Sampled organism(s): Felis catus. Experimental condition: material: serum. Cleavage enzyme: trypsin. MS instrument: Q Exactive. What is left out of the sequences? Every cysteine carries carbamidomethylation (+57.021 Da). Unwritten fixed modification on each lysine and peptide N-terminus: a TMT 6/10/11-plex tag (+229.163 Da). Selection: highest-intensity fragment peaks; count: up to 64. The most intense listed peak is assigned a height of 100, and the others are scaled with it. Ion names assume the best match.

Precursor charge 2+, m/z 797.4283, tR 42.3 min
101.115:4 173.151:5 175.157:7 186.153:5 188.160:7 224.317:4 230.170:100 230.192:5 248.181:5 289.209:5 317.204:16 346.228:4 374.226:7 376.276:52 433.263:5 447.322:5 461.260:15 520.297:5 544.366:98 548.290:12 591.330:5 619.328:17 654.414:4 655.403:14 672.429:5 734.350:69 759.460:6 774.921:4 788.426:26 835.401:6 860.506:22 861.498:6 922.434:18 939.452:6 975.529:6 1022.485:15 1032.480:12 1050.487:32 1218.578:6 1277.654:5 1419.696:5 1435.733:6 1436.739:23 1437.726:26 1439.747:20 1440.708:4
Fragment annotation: 376.276 [y1], 544.366 [y3], 672.429 [y4], 759.460 [y5], 860.506 [y6], 975.529 [y7], 1277.654 [y11], 317.204 [b1], 374.226 [b2], 461.260 [b3], 548.290 [b4], 619.328 [b5], 734.350 [b6], 835.401 [b7], 922.434 [b8], 1050.487 [b9], 1218.578 [b11], 654.414 [y4-H2O], 655.403 [y4-NH3], 1032.480 [b9-H2O], 289.209 [a1], 346.228 [a2], 433.263 [a3], 520.297 [a4], 591.330 [a5], 788.426 [parent-H2O 2+], 230.170 [tag ion]
First choice: SGSSADTSQPAK (99%)
Molecular formula: C60[13C]8H114N16[15N]2O25
Calculated monoisotopic mass: 1592.8412 Da
Intensity explained: 78%
Cleavages seen: 10 of 11
Protein match: Inter-alpha-trypsin inhibitor heavy chain 4 (ITIH4, A0ABI7XZM6)
Location: 768-779
Protein's organism: Felis catus
Cleavage: one end was not made by the enzyme
Residues the ladder does not order: P10-A11